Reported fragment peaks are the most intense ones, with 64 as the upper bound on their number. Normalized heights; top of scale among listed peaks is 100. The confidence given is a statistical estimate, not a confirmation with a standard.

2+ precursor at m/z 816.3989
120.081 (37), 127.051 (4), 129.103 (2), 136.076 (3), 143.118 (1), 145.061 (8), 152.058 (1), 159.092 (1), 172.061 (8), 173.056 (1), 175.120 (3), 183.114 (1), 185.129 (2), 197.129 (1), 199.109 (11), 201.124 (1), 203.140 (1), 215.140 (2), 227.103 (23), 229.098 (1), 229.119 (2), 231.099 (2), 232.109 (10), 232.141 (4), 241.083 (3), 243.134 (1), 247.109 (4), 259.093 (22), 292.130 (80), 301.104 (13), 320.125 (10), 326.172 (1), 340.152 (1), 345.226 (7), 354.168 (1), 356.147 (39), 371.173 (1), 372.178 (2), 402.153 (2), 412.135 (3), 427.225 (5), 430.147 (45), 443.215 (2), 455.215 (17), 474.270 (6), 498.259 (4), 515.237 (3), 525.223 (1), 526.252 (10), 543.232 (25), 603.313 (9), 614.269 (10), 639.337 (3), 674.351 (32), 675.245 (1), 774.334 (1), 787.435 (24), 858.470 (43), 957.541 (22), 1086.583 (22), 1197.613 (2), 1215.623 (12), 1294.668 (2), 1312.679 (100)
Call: (cam)-DFPEEVAIAEELGR (prob. 0.85); D(cam)FPEEVAIAEELGR (prob. 0.05)
The peaks do not settle the modification site.
Mods: carbamidomethylation on the N-terminus | Calculated monoisotopic mass: 1630.7839 Da | Precursor error: -0.4 ppm | Explained intensity: 78% | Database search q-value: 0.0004 | Organism: Mus musculus | Measured neutral mass: 1630.783 Da | Residues whose order the peaks leave open: none
Fragment annotation, taking the likeliest candidate:
120.081 37 imm(F)
127.051 4 ?
129.103 2 ?
136.076 3 ?
143.118 1 ?
145.061 8 a1
152.058 1 ?
159.092 1 ?
172.061 8 ?
173.056 1 b1
175.120 3 y1
183.114 1 ?
185.129 2 int(AI)
197.129 1 ?
199.109 11 int(PE-28)
201.124 1 int(EV-28)
203.140 1 ?
215.140 2 int(EL-28)
227.103 23 int(PE)
229.098 1 ?
229.119 2 int(EV)
231.099 2 int(EE-28)
232.109 10 ?
232.141 4 y2
241.083 3 int(EE-18)
243.134 1 int(EL)
247.109 4 ?
259.093 22 int(EE)
292.130 80 a2
301.104 13 ?
320.125 10 b2
326.172 1 ?
340.152 1 ?
345.226 7 y3
354.168 1 int(EEL-18)
356.147 39 int(PEE)
371.173 1 ?
372.178 2 int(EEL)
402.153 2 ?
412.135 3 ?
427.225 5 ?
430.147 45 ?
443.215 2 int(IAEE)
455.215 17 int(PEEV)
474.270 6 y4
498.259 4 ?
515.237 3 ?
525.223 1 ?
526.252 10 int(PEEVA)
543.232 25 ?
603.313 9 y5
614.269 10 ?
639.337 3 int(PEEVAI)
674.351 32 y6
675.245 1 ?
774.334 1 b6
787.435 24 y7
858.470 43 y8
957.541 22 y9
1086.583 22 y10
1197.613 2 y11-18
1215.623 12 y11
1294.668 2 y12-18
1312.679 100 y12

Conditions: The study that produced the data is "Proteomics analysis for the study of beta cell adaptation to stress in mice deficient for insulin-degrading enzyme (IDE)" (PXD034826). Sampled organism(s): Mus musculus. The sample: strain: NOD; material: pancreatic islets. The proteins underwent trypsin digestion. Mass spectrometer used: timsTOF. Charge deconvolution was applied to those fragments whose charge was readable.